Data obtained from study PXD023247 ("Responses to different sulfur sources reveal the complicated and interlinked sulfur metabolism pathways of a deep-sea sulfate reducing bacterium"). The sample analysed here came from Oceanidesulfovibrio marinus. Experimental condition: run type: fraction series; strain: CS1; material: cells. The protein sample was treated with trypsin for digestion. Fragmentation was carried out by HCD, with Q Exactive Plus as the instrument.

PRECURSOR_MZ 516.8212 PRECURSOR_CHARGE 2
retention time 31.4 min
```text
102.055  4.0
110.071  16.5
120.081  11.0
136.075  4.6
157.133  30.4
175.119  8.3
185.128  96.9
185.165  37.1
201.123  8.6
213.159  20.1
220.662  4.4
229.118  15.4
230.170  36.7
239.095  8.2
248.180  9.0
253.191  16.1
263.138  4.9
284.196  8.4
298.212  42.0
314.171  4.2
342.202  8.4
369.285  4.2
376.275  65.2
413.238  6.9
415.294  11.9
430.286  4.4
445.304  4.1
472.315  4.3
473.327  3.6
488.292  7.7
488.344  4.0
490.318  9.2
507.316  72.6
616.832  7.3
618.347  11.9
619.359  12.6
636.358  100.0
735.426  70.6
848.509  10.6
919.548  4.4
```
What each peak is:
y1 +K[+229.1629]: 376.275
y2 +M: 507.316
y3 +E: 636.358
y4 +V: 735.426
y5 +I: 848.509
y6 +A: 919.548
b2 +IA: 185.128
b3 +I: 298.212
y3-H2O: 618.347
a2: 157.133
internal IV-CO: 185.165
internal VE-CO: 201.123
internal IV: 213.159
internal VE: 229.118
internal AIV: 284.196
internal IVE: 342.202
internal AIVE: 413.238
imm. E: 102.055
whole tag: 230.170
Peptide call: IAIVEMK[+229.1629] - 99%
Mods: a TMT 6/10/11-plex tag on K7
Mass error: +2.6 ppm
Backbone bonds with an ion: 6 of 6
Species: Oceanidesulfovibrio marinus
Neutral mass: 1031.628 Da
Order not fixed by the main ion series: none